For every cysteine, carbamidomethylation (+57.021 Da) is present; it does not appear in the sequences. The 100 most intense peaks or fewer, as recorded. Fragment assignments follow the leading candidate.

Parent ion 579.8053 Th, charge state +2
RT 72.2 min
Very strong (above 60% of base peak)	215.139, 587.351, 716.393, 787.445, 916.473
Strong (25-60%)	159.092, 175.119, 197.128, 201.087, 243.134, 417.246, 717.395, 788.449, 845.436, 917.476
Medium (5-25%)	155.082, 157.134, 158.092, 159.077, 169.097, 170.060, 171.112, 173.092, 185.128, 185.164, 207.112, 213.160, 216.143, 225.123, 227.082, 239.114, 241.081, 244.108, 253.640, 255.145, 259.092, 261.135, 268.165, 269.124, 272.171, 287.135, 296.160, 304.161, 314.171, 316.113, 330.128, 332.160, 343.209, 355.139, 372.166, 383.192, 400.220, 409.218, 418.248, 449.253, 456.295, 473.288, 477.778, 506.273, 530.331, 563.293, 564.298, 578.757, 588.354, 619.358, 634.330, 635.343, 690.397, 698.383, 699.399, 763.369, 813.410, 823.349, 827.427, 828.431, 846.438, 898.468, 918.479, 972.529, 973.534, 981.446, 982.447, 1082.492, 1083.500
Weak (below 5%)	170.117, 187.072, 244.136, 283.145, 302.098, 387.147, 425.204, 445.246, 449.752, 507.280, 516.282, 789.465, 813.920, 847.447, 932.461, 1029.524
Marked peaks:
internal LA-CO 157.134
y1-NH3 158.092
internal GI 171.112
internal AE-CO 173.092
y1 175.119
internal LA 185.128
internal EG 187.072
internal AE 201.087
a2 215.139
a2 iso1 216.143
b2-H2O 225.123
internal EE-H2O 241.081
b2 243.134
b2 iso1 244.136
internal EE 259.092
y2-NH3 287.135
b3-H2O 296.160
y2 304.161
b3 314.171
internal EEG 316.113
internal AEE 330.128
y3-NH3 400.220
y3 417.246
y3 iso1 418.248
b4-H2O 425.204
y9-H2O 2+ 506.273
y4 530.331
y5 587.351
y5 iso1 588.354
y6-H2O 698.383
y6 716.393
y6 iso1 717.395
y7-H2O 827.427
y7-H2O iso1 828.431
y7 845.436
y7 iso1 846.438
y7 iso2 847.447
y8-H2O 898.468
y8 916.473
y8 iso1 917.476
y8 iso2 918.479
Putative IDs:
1. ELAEEGILER: very strong, 99%
Modified residues: none | Molecular formula: C49H83N13O19 | Intensity explained: 61% | Backbone bonds with an ion: 8 of 9 | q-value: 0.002 | Observed mass: 1157.596 Da | Residues the ladder does not order: E1-L2
Likely interfering peptide: TGDEIHTSMEAGPFSR/3 at m/z 578.93, with b2 159.077, y3 409.218, y5 563.293, y6 634.330, y7 763.369, y9 981.446, y10 1082.492

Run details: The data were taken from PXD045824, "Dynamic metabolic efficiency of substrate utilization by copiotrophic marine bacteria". Species in the dataset: Alteromonas macleodii and Ruegeria pomeroyi DSS-3. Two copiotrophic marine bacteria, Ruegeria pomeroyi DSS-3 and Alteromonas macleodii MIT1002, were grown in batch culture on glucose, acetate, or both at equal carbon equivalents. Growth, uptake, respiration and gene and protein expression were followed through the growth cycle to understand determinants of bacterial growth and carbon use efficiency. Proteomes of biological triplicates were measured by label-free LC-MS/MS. The sample: strain: DSS-3; material: cells; medium: glucose + acetate. Protein digestion was performed with trypsin. The data come from Orbitrap Fusion.